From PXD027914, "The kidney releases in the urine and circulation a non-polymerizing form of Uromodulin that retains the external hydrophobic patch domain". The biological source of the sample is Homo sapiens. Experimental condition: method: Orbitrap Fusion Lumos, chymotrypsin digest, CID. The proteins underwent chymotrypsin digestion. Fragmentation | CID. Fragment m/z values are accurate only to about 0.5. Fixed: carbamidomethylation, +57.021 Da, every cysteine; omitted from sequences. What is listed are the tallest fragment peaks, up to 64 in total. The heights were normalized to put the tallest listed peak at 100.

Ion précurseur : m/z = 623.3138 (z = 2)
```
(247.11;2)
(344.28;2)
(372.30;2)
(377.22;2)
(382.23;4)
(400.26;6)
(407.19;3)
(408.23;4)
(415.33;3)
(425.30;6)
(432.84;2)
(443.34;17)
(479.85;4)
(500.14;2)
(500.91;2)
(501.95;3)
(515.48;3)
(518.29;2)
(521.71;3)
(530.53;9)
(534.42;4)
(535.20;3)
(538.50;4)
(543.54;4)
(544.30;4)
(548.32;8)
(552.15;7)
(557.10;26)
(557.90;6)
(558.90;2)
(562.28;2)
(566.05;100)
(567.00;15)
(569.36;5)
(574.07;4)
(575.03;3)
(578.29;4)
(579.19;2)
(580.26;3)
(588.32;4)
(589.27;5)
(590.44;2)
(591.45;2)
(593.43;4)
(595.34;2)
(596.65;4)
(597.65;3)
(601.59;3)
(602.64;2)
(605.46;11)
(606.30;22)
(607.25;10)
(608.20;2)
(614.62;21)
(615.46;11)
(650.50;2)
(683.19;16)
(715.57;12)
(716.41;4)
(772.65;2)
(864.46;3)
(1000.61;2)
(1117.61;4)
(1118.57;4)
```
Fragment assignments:
b4: 344.28
b12++: 566.05
b6-H2O: 569.36
precursor-H2O++: 614.62
y12: 1117.61
Sequence: KGGTSREGGQTAP
Reliability: 99%
Could also be: none in contention
Modified residues: none; Formula: C49H84N18O20; Monoisotopic mass: 1244.6109 Da; Bonds covered: 3 of 12; Precursor neutral mass: 1244.613 Da